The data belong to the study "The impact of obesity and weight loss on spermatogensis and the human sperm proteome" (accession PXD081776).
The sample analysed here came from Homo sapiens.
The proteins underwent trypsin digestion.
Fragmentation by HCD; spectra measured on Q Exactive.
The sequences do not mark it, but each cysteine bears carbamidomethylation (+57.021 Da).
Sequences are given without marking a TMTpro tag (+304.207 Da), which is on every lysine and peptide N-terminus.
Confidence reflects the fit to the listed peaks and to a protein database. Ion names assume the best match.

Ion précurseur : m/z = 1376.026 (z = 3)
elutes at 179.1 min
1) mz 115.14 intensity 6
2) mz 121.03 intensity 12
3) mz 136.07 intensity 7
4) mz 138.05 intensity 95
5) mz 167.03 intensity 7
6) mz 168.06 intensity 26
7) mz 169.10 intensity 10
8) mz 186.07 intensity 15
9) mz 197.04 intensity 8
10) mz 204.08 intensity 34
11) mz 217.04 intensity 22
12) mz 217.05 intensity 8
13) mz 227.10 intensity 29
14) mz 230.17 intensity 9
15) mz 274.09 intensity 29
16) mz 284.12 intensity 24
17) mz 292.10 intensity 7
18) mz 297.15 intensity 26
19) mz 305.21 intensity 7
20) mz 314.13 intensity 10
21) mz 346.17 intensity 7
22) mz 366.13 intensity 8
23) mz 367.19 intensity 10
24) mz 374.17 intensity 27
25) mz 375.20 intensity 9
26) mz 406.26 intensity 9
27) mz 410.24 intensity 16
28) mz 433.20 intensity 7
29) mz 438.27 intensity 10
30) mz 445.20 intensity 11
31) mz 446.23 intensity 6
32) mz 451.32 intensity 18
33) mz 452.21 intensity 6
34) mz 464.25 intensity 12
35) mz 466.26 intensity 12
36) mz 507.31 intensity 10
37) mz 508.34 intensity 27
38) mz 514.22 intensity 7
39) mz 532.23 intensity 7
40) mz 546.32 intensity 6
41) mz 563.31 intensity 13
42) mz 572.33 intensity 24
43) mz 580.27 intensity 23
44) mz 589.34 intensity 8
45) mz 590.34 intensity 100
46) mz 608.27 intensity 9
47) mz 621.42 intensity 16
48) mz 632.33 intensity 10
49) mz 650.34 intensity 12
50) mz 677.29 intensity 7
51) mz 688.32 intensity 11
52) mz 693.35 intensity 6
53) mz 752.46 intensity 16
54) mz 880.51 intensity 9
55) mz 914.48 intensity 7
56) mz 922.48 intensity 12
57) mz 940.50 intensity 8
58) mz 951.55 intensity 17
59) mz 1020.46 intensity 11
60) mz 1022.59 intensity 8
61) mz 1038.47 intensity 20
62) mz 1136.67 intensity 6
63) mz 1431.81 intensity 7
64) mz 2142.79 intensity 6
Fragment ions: 451.32 = y1 +K | 508.34 = y2 +G | 621.42 = y3 +L | 752.46 = y4 +M | 880.51 = y5 +Q | 951.55 = y6 +A | 1022.59 = y7 +A | 1431.81 = y11 | 406.26 = b1 +T | 507.31 = b2 +T | 688.32 = b3 +T[+79.9663] | 590.34 = b3-H3PO4 | 1038.47 = b7-H2O | 284.12 = int(PAD) | 297.15 = int(PAQ) | 314.13 = int(SPE) | 367.19 = int(PPTA) | 374.17 = int(PEF) | 410.24 = int(PAQL) | 445.20 = int(PEFA) | 452.21 = int(PADPA) | 464.25 = int(PPPTA) | 466.26 = int(PPTAV) | 563.31 = int(PPPTAV) | 580.27 = int(PADPAQ) | 608.27 = int(PEFAY) | 136.07 = immonium Y | 305.21 = cleaved tag
Shortlist:
- TTT[+79.9663]PPSSPPPTAVSPEFAYVPADPAQLAAQMLGK (85%)
PTMs: phosphorylation on T3
Molecular formula: C171[13C]14H292N39[15N]4O58PS
Monoisotopic mass: 4125.1031 Da
Intensity explained: 49%
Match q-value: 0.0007
From protein: Calcium-binding tyrosine phosphorylation-regulated protein (CABYR, O75952)
Neutral mass: 4125.056 Da
Order not fixed by the main ion series: P4-D23, P24-L27